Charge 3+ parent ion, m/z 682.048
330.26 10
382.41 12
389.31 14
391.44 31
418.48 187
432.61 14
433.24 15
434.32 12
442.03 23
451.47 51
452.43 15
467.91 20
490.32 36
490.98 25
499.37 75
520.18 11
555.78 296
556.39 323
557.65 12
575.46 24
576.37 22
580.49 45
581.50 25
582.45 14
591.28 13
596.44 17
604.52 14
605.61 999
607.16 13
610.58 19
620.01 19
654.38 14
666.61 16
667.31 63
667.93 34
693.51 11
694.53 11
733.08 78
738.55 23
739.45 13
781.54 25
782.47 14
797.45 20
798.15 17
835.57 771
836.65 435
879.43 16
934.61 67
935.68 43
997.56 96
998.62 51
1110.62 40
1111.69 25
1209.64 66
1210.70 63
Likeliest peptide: (+304.21)-EFSITDLVPYSVTLR
Match confidence: very strong, 99%
PTMs: a TMTpro tag on the N-terminus | Elemental formula: C88[13C]7H151N19[15N]2O28 | Calculated monoisotopic mass: 2043.1213 Da | Share of listed intensity explained: 73% | Protein: Heat shock 70 kDa protein 4L (Hspa4l, P48722) | Species: Mus musculus | Residues whose order the peaks leave open: E1-I4, T5-D6, S11-R15
Peak labels: 575.46 = y(5), 738.55 = y(6) +Y, 835.57 = y(7) +P, 418.48 = y(7)++, 934.61 = y(8) +V, 467.91 = y(8)++, 781.54 = b(4), 997.56 = b(6) +TD, 1110.62 = b(7) +L, 555.78 = b(7)++, 1209.64 = b(8) +V, 605.61 = b(8)++, 739.45 = y(6) M+1, 782.47 = b(4) M+1, 836.65 = y(7) M+1, 998.62 = b(6) M+1, 1111.69 = b(7) M+1, 1210.70 = b(8) M+1

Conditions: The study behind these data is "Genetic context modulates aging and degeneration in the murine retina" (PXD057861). This sample is of Mus musculus origin. Proteomics part of a multi-omics study of retinal aging across nine genetically diverse mouse strains (C57BL/6J, 129S1/SvImJ, NZO/HlLtJ, WSB/EiJ, CAST/EiJ, PWK/PhJ, NOD/ShiLtJ, A/J, BALB/cJ) at 4, 12 and 18+ months in both sexes. Retinal samples were randomized into TMTpro 16-plex multiplexes with a pooled carrier channel, so each run mixes strains and ages. Sample details: material: retina; mixed conditions: nine mouse strains at 4, 12 and 18 months, both sexes, plus pooled carrier channel. Proteolysis was carried out with trypsin. Setup: Orbitrap Eclipse, CID. Fragments were measured at unit resolution, so match them within 0.5 m/z.